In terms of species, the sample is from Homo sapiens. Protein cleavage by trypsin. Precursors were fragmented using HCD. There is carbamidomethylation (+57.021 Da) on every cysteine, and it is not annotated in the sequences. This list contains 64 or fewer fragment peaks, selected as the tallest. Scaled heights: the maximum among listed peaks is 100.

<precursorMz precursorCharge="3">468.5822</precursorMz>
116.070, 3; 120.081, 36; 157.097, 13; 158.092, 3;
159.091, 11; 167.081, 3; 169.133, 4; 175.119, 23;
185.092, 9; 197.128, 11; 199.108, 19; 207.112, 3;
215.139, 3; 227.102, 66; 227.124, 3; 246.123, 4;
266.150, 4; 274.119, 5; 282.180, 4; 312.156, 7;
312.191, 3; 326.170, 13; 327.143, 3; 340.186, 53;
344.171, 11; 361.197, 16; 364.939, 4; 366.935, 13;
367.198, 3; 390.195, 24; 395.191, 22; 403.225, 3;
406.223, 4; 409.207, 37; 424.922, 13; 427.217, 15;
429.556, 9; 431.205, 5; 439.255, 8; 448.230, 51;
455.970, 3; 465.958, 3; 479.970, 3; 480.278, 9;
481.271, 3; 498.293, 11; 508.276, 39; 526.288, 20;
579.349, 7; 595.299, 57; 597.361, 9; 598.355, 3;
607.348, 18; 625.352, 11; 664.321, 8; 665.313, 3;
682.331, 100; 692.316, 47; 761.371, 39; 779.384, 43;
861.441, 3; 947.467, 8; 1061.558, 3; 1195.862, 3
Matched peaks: 175.119 y(1), 361.197 y(2), 448.230 y(3), 595.299 y(4), 682.331 y(5), 779.384 y(6), 390.195 y(6) 2+, 197.128 b(2), 326.170 b(3), 439.255 b(4), 526.288 b(5), 625.352 b(6), 158.092 y(1)-NH3, 344.171 y(2)-NH3, 431.205 y(3)-NH3, 664.321 y(5)-H2O, 761.371 y(6)-H2O, 947.467 y(8)-H2O, 508.276 b(5)-H2O, 607.348 b(6)-H2O, 169.133 a(2), 498.293 a(5), 597.361 a(6), 157.097 PS-CO internal, 167.081 PS-H2O internal, 185.092 PS internal, 199.108 PE-CO internal, 227.102 PE internal, 246.123 SW-CO internal, 274.119 SW internal, 340.186 PEL internal, 427.217 PELS internal, 120.081 F immonium, 159.091 W immonium
Call: VPELSVPSFSWR, firm, 99%
Modified residues: none
Formula: C66H98N16O18
Calculated monoisotopic mass: 1402.7245 Da
Explained intensity: 77%
Protein: Metallophosphoesterase 1 (MPPE1, Q53F39)
Location: 316-327
Species: Homo sapiens
Precursor neutral mass: 1402.725 Da